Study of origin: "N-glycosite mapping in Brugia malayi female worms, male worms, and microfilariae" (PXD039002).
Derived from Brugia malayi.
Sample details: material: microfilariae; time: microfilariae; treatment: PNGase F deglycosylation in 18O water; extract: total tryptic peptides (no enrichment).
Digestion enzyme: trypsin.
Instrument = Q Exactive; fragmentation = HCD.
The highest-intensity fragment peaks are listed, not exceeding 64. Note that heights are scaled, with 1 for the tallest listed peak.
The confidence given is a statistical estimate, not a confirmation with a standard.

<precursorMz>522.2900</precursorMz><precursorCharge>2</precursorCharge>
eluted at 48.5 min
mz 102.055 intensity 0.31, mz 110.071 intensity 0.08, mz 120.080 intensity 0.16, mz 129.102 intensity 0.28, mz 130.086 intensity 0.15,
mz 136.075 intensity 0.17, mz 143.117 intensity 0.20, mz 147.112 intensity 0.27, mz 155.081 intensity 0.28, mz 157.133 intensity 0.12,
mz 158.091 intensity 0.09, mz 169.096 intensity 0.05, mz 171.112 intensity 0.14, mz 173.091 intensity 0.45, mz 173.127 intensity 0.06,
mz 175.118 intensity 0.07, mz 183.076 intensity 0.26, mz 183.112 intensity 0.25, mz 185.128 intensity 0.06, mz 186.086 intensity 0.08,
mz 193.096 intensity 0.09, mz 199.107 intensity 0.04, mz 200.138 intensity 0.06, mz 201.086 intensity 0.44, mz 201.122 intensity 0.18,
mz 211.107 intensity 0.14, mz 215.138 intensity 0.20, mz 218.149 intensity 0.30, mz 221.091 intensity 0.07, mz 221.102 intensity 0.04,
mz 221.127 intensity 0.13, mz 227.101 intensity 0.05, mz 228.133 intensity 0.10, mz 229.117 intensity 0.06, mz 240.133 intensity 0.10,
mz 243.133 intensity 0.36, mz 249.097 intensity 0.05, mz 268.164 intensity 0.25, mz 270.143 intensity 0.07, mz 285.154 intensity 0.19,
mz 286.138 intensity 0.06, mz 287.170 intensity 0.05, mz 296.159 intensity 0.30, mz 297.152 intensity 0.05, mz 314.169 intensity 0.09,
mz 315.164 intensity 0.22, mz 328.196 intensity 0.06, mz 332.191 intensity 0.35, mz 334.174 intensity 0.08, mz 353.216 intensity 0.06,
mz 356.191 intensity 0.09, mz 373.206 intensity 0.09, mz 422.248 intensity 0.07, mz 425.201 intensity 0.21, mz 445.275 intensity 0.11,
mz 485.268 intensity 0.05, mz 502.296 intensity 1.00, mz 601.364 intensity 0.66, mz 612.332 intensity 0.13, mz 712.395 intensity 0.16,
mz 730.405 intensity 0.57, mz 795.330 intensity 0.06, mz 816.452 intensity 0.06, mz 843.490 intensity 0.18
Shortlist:
1) EAIEVGLNAK: 99%
Modified residues: none
Calculated monoisotopic mass: 1042.5659 Da
Matched intensity: 75%
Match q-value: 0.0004
From protein: Multifunctional fusion protein (Bma-alh-6, A0A0J9Y7J2)
Position in protein: 111-120
Species: Brugia malayi
Precursor neutral mass: 1042.565 Da
Annotation: 147.112 (y1); 218.149 (y2); 332.191 (y3); 445.275 (y4); 502.296 (y5); 601.364 (y6); 730.405 (y7); 843.490 (y8); 422.248 (y8²⁺); 201.086 (b2); 314.169 (b3); 129.102 (y1-H2O); 130.086 (y1-NH3); 200.138 (y2-H2O); 201.122 (y2-NH3); 315.164 (y3-NH3); 485.268 (y5-NH3); 183.076 (b2-H2O); 296.159 (b3-H2O); 425.201 (b4-H2O); 102.055 (a1); 173.091 (a2); 143.117 (internal-GL-CO); 157.133 (internal-AI-CO); 158.091 (internal-NA-CO); 171.112 (internal-GL); 185.128 (internal-AI); 186.086 (internal-NA); 211.107 (internal-EV-H2O); 215.138 (internal-IE-CO); 228.133 (internal-LN); 229.117 (internal-EV); 243.133 (internal-IE); 285.154 (internal-GLN); 286.138 (internal-EVG); 356.191 (internal-GLNA)